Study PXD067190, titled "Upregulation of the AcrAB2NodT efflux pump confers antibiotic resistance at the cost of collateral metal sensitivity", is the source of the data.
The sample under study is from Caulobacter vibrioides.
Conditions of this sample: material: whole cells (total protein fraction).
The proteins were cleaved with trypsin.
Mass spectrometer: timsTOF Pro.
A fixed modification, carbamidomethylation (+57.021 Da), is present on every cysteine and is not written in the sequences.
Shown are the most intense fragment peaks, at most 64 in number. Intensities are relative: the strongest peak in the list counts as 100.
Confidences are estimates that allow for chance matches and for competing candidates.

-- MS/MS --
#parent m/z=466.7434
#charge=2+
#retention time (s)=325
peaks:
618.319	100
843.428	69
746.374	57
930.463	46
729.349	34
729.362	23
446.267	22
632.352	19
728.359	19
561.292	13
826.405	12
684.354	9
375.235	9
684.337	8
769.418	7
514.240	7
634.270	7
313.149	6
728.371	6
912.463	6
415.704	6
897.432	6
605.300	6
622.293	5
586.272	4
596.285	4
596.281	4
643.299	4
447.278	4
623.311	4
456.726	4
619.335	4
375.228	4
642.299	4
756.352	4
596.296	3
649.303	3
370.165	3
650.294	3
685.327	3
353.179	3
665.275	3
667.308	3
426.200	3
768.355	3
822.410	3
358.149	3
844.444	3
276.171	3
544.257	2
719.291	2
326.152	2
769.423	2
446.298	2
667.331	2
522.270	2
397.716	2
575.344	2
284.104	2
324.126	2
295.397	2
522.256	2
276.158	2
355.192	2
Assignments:
b3 358.149
y4 446.298
y5 575.344
b5 586.272
y6 632.352
b6-H2O 667.308
b6 685.327
b7-H2O 768.355
y7 769.418
Putative peptide: YHGEVVTK (prob. 85%); something else (prob. 15%)
Modifications: none | Molecular formula: C42H65N11O13 | Theoretical neutral mass: 931.4763 Da | Precursor mass error: -4.4 ppm | Cleavages seen: 6 of 7 | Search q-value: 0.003 | Neutral mass: 931.472 Da | Order not fixed by the main ion series: T7-K8